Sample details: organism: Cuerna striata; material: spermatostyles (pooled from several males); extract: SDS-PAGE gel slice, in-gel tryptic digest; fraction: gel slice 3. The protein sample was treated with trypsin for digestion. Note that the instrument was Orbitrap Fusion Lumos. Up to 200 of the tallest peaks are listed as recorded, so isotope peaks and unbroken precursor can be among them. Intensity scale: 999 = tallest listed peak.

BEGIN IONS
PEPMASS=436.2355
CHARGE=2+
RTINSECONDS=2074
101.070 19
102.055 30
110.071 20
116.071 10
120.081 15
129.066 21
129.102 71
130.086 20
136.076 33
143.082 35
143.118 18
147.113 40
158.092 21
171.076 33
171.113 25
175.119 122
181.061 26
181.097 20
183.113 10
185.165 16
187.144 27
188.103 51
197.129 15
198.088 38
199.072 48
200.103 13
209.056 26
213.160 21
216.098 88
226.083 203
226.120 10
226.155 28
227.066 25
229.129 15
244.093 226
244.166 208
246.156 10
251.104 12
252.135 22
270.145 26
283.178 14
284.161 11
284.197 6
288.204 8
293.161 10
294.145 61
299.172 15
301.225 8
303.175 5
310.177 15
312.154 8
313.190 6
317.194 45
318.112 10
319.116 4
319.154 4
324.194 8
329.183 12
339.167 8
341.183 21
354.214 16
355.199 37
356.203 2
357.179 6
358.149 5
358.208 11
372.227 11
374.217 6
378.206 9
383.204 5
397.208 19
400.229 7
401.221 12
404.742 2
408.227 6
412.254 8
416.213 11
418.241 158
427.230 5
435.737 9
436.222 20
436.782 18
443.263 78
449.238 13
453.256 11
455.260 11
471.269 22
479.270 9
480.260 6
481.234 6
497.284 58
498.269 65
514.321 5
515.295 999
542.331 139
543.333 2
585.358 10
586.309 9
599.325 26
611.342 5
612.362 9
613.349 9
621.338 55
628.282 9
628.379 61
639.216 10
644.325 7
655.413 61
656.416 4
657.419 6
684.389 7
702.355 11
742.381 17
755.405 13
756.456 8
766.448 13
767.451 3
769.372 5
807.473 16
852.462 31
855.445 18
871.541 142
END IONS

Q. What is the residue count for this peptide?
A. 8 residues long.

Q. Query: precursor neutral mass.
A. The expression (m/z − 1.00728) × 2 evaluates to 870.456 Da.

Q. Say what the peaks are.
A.
175.119 → y(1) +R
246.156 → y(2) +A
317.194 → y(3) +A
418.241 → y(4) +T
515.295 → y(5) +P
628.379 → y(6) +I
244.093 → b(2) +EN
357.179 → b(3) +I
158.092 → y(1)-NH3
229.129 → y(2)-NH3
400.229 → y(4)-H2O
497.284 → y(5)-H2O
498.269 → y(5)-NH3
226.083 → b(2)-H2O
227.066 → b(2)-NH3
339.167 → b(3)-H2O
102.055 → a(1)
216.098 → a(2)
329.183 → a(3)
427.230 → precursor-H2O(2+)
143.082 → internal-AA
252.135 → internal-PTA-H2O
270.145 → internal-PTA
341.183 → internal-PTAA

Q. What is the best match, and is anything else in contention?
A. ENIPTAAR
Conf.: 99%

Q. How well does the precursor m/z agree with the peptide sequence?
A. Against the calculated m/z of 436.2352, the error is +0.6 ppm.

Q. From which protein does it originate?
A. Uncharacterized protein (g.16869, A0A1B6H2M2, Cuerna arida), residues 78 to 85 (shared; other genes: 1).

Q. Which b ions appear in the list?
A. b2 and b3.

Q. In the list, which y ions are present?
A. y1, y2, y3, y4, y5 and y6.